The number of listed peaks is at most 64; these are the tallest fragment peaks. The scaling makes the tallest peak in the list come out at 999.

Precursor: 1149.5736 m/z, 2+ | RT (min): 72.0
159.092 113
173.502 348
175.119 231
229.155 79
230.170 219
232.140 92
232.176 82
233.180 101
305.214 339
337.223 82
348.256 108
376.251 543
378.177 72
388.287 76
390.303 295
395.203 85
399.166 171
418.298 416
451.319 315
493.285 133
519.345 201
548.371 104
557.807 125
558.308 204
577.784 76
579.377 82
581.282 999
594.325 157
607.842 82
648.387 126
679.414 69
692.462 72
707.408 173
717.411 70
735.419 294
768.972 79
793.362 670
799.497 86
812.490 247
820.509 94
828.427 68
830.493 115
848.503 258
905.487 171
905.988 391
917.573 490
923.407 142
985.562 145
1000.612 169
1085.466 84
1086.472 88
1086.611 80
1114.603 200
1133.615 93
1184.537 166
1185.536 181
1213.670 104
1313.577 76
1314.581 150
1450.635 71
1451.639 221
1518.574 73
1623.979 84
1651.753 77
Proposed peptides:
1. (tmtpro)-LTESLHEVYEPDWYGR 0.99
Modified residues: a TMTpro tag on the N-terminus | Chemical formula: C99[13C]7H153N23[15N]2O32 | Protein: Amphiphysin (Amph, O08838) | Residues: 77-92 | Organism: Rattus norvegicus | Neutral mass: 2297.133 Da
Ions assigned: y_1+ = 175.12 | y_2+ = 232.14 | y_3+ = 395.20 | y_4+ = 581.28 | y_6+ = 793.36 | y_8+ = 1085.47 | y_9+ = 1184.54 | y_10+ = 1313.58 | y_11+ = 1450.64 | b_1+ = 418.30 | b_2+ = 519.35 | b_3+ = 648.39 | b_4+ = 735.42 | b_5+ = 848.50 | b_6+ = 985.56 | b_7+ = 1114.60 | b_8+ = 1213.67 | y_3-NH3+ = 378.18 | b_4-H2O+ = 717.41 | b_5-H2O+ = 830.49 | a_1+ = 390.30 | a_5+ = 820.51 | a_7+ = 1086.61 | internal-PDW = 399.17 | immonium W = 159.09 | cleaved tag = 305.21 | y_8+ isotope = 1086.47 | y_9+ isotope = 1185.54

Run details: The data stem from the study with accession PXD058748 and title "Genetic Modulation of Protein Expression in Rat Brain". The sample analysed here came from Rattus norvegicus. Conditions of this sample: material: whole brain. The peptides come from proteins digested with trypsin. Which instrument and fragmentation? Orbitrap Fusion and HCD.